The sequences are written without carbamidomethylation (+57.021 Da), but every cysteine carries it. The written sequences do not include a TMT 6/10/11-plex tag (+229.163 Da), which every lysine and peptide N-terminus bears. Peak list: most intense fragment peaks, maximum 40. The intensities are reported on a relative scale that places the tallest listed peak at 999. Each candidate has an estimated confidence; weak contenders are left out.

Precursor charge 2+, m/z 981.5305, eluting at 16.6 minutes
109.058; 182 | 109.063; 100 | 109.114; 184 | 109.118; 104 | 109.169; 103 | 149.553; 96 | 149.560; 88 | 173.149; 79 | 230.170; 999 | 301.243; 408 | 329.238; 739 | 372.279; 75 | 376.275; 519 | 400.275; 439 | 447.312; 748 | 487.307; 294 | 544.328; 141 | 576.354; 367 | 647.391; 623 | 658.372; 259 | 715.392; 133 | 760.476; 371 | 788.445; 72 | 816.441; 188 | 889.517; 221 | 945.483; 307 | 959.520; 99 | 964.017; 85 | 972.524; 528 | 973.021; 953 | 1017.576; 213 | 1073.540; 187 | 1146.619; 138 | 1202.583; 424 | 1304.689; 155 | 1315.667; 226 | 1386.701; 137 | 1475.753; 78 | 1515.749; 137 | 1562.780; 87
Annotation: 376.28: y1, 447.31: y2, 576.35: y3, 647.39: y4, 760.48: y5, 889.52: y6, 1017.58: y7, 1146.62: y8, 1304.69: y10, 1475.75: y12, 1562.78: y13, 329.24: b1, 400.28: b2, 487.31: b3, 544.33: b4, 658.37: b5, 715.39: b6, 816.44: b7, 945.48: b8, 1073.54: b9, 1202.58: b10, 1315.67: b11, 1386.70: b12, 1515.75: b13, 301.24: a1, 372.28: a2, 788.45: a7, 972.52: p-18^2, 973.02: p-17^2, 230.17: tag ion
Top hit: VASGNGTEQEIAEAK [0.99]
Mods: only the fixed ones
Molecular formula: C77[13C]8H142N20[15N]2O30
Calculated monoisotopic mass: 1961.0471 Da
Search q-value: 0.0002
Neutral mass: 1961.046 Da

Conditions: Sample species: Thermochaetoides thermophila. Sample conditions: strain: CGMCC 3.17990; material: mycelium; medium: CCM medium; time: 3 days growth; temperature: 30, 50 and 55 °C mixed in one TMT set; fraction: 3. Enzyme used for proteolysis: trypsin. How were the spectra acquired? On Q Exactive Plus, using HCD.